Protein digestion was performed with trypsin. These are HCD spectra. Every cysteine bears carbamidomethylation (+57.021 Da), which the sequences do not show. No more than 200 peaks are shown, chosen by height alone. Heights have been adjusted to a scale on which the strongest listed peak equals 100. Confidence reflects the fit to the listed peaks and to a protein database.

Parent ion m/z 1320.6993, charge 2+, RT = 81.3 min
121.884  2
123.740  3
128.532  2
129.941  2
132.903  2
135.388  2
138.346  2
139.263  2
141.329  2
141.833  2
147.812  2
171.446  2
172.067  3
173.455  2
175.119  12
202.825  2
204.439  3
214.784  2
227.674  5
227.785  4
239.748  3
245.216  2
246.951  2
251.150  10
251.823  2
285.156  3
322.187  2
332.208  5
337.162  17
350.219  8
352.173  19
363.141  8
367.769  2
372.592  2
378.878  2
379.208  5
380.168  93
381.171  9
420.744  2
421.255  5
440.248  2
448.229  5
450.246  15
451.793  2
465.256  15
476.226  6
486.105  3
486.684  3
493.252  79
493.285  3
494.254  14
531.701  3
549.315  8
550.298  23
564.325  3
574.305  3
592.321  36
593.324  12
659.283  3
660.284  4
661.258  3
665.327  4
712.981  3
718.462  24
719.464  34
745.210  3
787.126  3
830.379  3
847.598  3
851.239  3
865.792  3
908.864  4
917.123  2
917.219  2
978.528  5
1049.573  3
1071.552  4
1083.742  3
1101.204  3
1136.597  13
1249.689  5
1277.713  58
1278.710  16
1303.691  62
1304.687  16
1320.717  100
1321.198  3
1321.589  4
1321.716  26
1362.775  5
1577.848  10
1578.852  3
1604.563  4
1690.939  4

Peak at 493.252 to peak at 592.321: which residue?
The gap is 99.069, which matches valine (V), residue mass 99.068.

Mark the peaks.
y1 at 175.119; internal HI at 251.150; y2 at 322.187; internal HIV at 350.219; a3 at 352.173; b3-NH3 at 363.141; internal QHI at 379.208; b3 at 380.168; b3+i at 381.171; y3 at 421.255; a4 at 465.256; b4-NH3 at 476.226; b4 at 493.252; b4+i at 494.254; y4 at 550.298; a5 at 564.325; b5-H2O at 574.305; b5 at 592.321; b5+i at 593.324; y5 at 665.327; y8 at 978.528; y9 at 1049.573; y10 at 1136.597; y11 at 1249.689; y12 at 1362.775; y14 at 1577.848; y14+i at 1578.852; y15 at 1690.939

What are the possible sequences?
(carb)-AQHIVPCTISQLLSATLVDEVFR
Confidence: confident

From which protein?
Replication protein A 32 kDa subunit (RPA2, P15927), residues 43 to 65.

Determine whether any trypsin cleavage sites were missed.
No, none.

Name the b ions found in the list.
b3, b4 and b5.